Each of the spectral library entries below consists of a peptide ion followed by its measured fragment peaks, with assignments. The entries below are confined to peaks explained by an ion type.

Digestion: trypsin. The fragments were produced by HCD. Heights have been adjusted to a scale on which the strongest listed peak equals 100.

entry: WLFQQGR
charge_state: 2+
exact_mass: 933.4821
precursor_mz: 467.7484
masses: [120.0814, 158.0936, 159.0924, 175.1195, 232.1414, 272.1770, 276.1346, 300.1715, 343.1748, 360.2015, 470.2476, 471.2322, 488.2600, 517.2758, 575.3011, 618.3058, 635.3284, 731.3816, 748.4118]
heights: [27, 6, 79, 14, 6, 48, 6, 11, 5, 11, 3, 6, 22, 8, 3, 3, 100, 3, 56]
assignment: ["imm(F)", "y1-NH3+", "imm(W)", "y1+", "y2+", "a2+", "internal FQ", "b2+", "y3-NH3+", "y3+", "y4-H2O+", "y4-NH3+", "y4+", "internal LFQQ", "b4+", "y5-NH3+", "y5+", "y6-NH3+", "y6+"]
Assignment confidence: high

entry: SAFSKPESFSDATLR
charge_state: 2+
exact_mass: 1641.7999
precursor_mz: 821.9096
masses: [120.0814, 159.0771, 175.1198, 306.1471, 393.1782, 460.2895, 896.4471, 1025.4873, 1104.5278, 1122.5474, 1250.6360, 1337.6831]
heights: [50, 10, 31, 13, 8, 13, 10, 6, 5, 100, 5, 6]
assignment: ["imm(F)", "b2+", "y1+", "b3+", "b4+", "y4+", "y8+", "y9+", "y10-H2O+", "y10+", "y11+", "y12+"]
Assignment confidence: high

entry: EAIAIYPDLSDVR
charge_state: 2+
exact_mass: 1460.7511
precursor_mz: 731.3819
masses: [112.0867, 136.0763, 157.1338, 173.0928, 175.1198, 183.0775, 185.1291, 201.0879, 213.0883, 256.1671, 274.1885, 286.1772, 296.1618, 298.2155, 314.1722, 326.1710, 357.2152, 367.1997, 385.2099, 401.2103, 470.3007, 476.2502, 480.2851, 482.7460, 498.2979, 528.2328, 589.3322, 687.3363, 704.3563, 784.3848, 801.4123, 946.4620, 947.4595, 964.4766, 1077.5626, 1148.5980, 1261.6793]
heights: [2, 11, 10, 15, 10, 11, 21, 62, 3, 6, 61, 3, 29, 4, 42, 2, 4, 23, 40, 6, 3, 3, 2, 4, 4, 4, 30, 2, 10, 3, 100, 3, 5, 87, 34, 42, 2]
assignment: ["imm(R-NH3)", "imm(Y)", "internal AI-CO", "a2+", "y1+", "b2-H2O+", "internal AI", "b2+", "internal PD", "internal AIA", "y2+", "a3+", "b3-H2O+", "internal IAI", "b3+", "internal PDL", "a4+", "b4-H2O+", "b4+", "y7++", "a5+", "y4+", "b5-H2O+", "y8++", "b5+", "internal PDLSD", "y5+", "y6-NH3+", "y6+", "y7-NH3+", "y7+", "y8-H2O+", "y8-NH3+", "y8+", "y9+", "y10+", "y11+"]
Assignment confidence: high

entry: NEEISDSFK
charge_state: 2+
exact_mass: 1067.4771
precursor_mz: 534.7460
masses: [120.0813, 129.1029, 130.0870, 147.1133, 216.0990, 226.0840, 244.0947, 294.1812, 373.1386, 381.2165, 496.2440, 583.2736, 696.3586, 807.3804, 825.4025]
heights: [42, 100, 65, 55, 60, 15, 35, 14, 13, 29, 13, 59, 48, 17, 35]
assignment: ["imm(F)", "y1-H2O+", "y1-NH3+", "y1+", "a2+", "b2-H2O+", "b2+", "y2+", "b3+", "y3+", "y4+", "y5+", "y6+", "y7-H2O+", "y7+"]
Assignment confidence: high